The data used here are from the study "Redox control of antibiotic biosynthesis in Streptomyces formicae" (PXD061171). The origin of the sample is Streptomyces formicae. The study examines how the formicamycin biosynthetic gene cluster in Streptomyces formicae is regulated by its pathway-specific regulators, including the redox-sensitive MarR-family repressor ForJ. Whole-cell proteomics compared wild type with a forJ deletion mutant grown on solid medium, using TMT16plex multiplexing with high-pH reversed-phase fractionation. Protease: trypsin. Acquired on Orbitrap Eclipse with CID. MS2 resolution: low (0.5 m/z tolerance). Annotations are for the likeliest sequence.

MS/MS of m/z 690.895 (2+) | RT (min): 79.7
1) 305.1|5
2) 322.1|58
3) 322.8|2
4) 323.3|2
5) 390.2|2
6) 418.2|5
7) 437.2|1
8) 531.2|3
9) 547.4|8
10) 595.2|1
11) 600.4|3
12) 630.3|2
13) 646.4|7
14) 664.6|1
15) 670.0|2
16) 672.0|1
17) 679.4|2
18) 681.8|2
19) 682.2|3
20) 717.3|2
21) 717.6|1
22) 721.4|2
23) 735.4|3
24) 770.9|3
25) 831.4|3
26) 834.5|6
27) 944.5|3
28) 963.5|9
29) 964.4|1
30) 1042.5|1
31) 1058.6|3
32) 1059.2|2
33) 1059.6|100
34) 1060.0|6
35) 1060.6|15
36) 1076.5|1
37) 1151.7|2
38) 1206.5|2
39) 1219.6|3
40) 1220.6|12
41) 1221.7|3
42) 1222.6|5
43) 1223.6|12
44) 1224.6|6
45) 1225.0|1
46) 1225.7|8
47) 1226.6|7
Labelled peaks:
* 322.1 = y2
* 437.2 = y3
* 735.4 = y6
* 834.5 = y7
* 963.5 = y8
* 418.2 = b1
* 547.4 = b2
* 831.4 = b5
* 944.5 = b6
* 1059.6 = b7
* 305.1 = y2-NH3
* 1042.5 = b7-NH3
* 390.2 = a1
* 964.4 = y8 13C
Interpretation: [+304.2071]-LEVANLDFR - high
PTMs: a TMTpro tag on the N-terminus
Monoisotopic mass: 1379.7734 Da
Explained intensity: 61%
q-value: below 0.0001
Species: Streptomyces formicae
Neutral mass: 1379.775 Da
Order not fixed by the main ion series: A4-N5, F8-R9